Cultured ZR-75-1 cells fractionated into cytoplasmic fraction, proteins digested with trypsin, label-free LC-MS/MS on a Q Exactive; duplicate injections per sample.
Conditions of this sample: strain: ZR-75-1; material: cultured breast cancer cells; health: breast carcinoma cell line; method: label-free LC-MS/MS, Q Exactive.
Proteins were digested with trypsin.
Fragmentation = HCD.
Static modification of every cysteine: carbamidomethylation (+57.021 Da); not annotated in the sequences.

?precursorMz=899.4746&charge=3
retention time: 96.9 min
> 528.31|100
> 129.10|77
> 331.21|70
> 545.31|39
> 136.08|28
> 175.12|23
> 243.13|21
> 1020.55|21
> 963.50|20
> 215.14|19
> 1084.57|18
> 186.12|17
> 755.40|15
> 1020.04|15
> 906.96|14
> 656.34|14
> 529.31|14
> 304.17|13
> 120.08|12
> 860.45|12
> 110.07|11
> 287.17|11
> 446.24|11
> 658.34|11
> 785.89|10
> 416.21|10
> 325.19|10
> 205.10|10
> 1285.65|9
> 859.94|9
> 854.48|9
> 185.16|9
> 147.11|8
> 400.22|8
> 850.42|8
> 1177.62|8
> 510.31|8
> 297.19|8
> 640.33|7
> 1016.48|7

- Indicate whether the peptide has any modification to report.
  Yes. Modification(s): deamidation on N21.

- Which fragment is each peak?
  {"y1+": 175.12, "y3+": 331.21, "y4+": 446.24, "y5+": 545.31, "y12+": 1285.65, "y14++": 785.89, "y15++": 850.42, "y16++": 906.96, "y17++": 963.50, "y18++": 1020.04, "y19++": 1084.57, "b2+": 243.13, "b6+": 658.34, "b6-H2O+": 640.33, "a2+": 215.14, "int(GK)": 186.12, "int(TGK)": 287.17, "int(ETGK)": 416.21, "y18++ M+1": 1020.55}

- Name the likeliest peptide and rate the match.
  1) LETGKEIIIEERPGQELTDVN(+0.98)GVR, high, 99%